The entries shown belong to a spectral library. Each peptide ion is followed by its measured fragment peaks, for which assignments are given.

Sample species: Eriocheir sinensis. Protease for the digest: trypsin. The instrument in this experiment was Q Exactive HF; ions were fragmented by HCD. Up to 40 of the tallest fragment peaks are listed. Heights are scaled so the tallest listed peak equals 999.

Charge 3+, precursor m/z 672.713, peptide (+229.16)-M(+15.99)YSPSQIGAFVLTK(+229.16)
101.071 | 121 = immonium Q,
120.081 | 781 = immonium F,
159.092 | 139,
171.113 | 81 = internal IG,
219.149 | 87,
230.170 | 270 = tag ion,
244.129 | 76,
276.134 | 65 = internal GAF,
295.140 | 109 = internal PSQ-H2O,
305.148 | 137,
313.150 | 111 = internal PSQ,
376.275 | 928 = y1,
405.704 | 98,
447.313 | 128,
461.220 | 195,
470.226 | 137,
475.345 | 72,
477.323 | 871 = y2,
526.767 | 201,
546.271 | 85,
546.767 | 108,
555.278 | 530,
581.792 | 65,
590.407 | 999 = y3,
590.797 | 172,
609.286 | 64 = b3-H2O,
627.300 | 487 = b3,
633.412 | 70,
688.371 | 66,
689.475 | 384 = y4,
749.332 | 191,
757.446 | 66,
793.374 | 79 = b5-H2O,
811.384 | 74 = b5,
836.542 | 166 = y5,
875.446 | 111 = b6-CH4SO,
935.414 | 111,
939.443 | 499 = b6,
964.602 | 118 = y7,
1180.586 | 145 = b9
Confidence: 0.99

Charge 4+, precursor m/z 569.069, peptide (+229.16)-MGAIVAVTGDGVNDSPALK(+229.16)
110.072 | 56,
141.102 | 157 = internal PA-CO,
143.118 | 84 = internal VA-CO,
157.097 | 56 = internal GV,
169.097 | 140 = internal PA,
171.113 | 80 = internal VA,
201.123 | 84 = internal VT,
213.051 | 42,
230.077 | 163 = internal ND,
230.170 | 167 = tag ion,
272.160 | 54 = internal AVT,
274.103 | 70 = internal TGD,
283.140 | 85,
301.151 | 50,
317.109 | 74 = internal NDS,
329.228 | 284 = y4²⁺,
331.125 | 67 = internal TGDG,
351.214 | 231,
376.276 | 626 = y1,
386.733 | 168,
402.198 | 90,
412.182 | 46,
419.717 | 61,
430.193 | 46,
461.275 | 67 = a3,
486.791 | 79,
489.269 | 435 = b3,
489.360 | 551 = y2,
560.397 | 364 = y3,
574.359 | 92 = a4,
586.339 | 46,
601.350 | 47,
602.353 | 999 = b4,
657.449 | 979 = y4,
701.422 | 744 = b5,
744.482 | 201 = y5,
772.458 | 773 = b6,
859.508 | 91 = y6,
871.526 | 152 = b7,
973.551 | 152 = y7
Confidence: 0.99